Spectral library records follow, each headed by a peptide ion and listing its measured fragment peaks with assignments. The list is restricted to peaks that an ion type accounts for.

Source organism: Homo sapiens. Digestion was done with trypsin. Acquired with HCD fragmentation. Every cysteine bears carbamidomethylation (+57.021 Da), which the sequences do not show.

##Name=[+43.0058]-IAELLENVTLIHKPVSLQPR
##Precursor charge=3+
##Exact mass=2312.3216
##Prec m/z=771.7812
Peak m/z	Abund	ion
157.097	48	b1
201.087	28	int(AE)
228.134	40	b2
272.168	14	y2
314.171	28	int(AEL)
357.177	88	b3
470.259	18	b4
694.920	15	y12^2
796.470	87	y7
801.472	57	y14^2
865.999	70	y15^2
922.542	100	y16^2
924.558	33	y8
979.088	43	y17^2
1009.512	13	b9-NH3
1043.607	34	y18^2
1044.108	49	y18^2 M+1
1044.591	16	y9-NH3
1061.619	30	y9
1062.625	34	y9 M+1
1079.117	52	y19^2
1174.687	18	y10
Chance of being right: 0.99